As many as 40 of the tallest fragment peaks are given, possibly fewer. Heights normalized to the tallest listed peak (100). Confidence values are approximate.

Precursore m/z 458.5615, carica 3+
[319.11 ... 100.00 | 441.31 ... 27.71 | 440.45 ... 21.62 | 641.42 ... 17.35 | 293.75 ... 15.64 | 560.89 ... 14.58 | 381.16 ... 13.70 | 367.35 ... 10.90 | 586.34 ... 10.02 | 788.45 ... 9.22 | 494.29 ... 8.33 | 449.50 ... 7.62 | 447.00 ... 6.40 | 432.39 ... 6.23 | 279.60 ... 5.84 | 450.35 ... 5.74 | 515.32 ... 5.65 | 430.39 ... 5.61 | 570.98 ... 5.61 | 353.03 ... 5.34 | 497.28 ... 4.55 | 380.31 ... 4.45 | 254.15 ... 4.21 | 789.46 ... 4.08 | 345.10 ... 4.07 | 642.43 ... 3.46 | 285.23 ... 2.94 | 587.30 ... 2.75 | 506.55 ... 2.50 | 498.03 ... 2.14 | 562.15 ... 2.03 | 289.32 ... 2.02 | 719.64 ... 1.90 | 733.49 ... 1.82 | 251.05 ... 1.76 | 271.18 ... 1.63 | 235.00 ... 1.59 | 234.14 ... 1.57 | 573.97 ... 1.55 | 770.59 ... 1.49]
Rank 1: RPM[+15.9949]NAFM[+15.9949]IFSK
Posterior probability: 99%
Share of listed intensity explained: 37%; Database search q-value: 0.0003
Peak identities: y2 (234.14) | y3 (381.16) | y4 (494.29) | y5 (641.42) | y6 (788.45) | y7(2+) (430.39) | y9(2+) (560.89) | b2 (254.15) | b4 (515.32) | b5 (586.34) | b5(2+) (293.75) | b6(2+) (367.35) | b9(2+) (570.98) | b5 isotope (587.30) | y5 isotope (642.43) | y6 isotope (789.46)

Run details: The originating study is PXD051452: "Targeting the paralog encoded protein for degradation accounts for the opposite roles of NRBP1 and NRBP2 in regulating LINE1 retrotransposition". Taxon: Homo sapiens. Sample conditions: strain: MCF-7; material: cells; extract: immunoprecipitate, in-gel trypsin digest. Cleaved with trypsin. Low-resolution MS/MS; allow 0.5 m/z on fragment masses.